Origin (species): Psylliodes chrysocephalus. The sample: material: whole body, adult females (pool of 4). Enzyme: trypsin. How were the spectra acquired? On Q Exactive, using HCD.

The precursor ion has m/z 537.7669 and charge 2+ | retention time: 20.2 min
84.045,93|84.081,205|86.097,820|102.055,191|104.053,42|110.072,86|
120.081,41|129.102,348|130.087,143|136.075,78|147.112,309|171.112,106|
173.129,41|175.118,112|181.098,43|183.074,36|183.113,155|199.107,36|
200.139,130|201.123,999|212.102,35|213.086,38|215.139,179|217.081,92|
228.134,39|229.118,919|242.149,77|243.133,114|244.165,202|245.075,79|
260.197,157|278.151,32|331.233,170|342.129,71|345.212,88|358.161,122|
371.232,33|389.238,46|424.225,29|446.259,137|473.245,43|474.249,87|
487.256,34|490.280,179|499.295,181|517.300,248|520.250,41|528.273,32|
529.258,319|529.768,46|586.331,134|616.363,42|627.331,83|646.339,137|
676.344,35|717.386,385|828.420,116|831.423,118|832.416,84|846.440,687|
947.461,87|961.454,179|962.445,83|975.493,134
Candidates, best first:
1) LDEAEAN[Deamidated]ALK (confidence 99%)
Modified residues: deamidation on N7; Error: -4.5 ppm; Matched intensity: 61%; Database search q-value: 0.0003; Taxon: Psylliodes chrysocephalus; Neutral mass: 1073.519 Da; Order not fixed by the main ion series: none
Annotation:
ion	m/z
y1 +K	147.112
y2 +L	260.197
y3 +A	331.233
y4 +N[Deamidated]	446.259
y5 +A	517.300
y6 +E	646.339
y7 +A	717.386
y9 +DE	961.454
b2 +LD	229.118
b3 +E	358.161
y1-H2O	129.102
y1-NH3	130.087
y8-H2O	828.420
a2	201.123
parent-NH3 2+	529.258
int. DE-CO	217.081
int. DE	245.075
imm(E-H2O)	84.045
imm(K-NH3)	84.081
imm(L/I)	86.097
imm(E)	102.055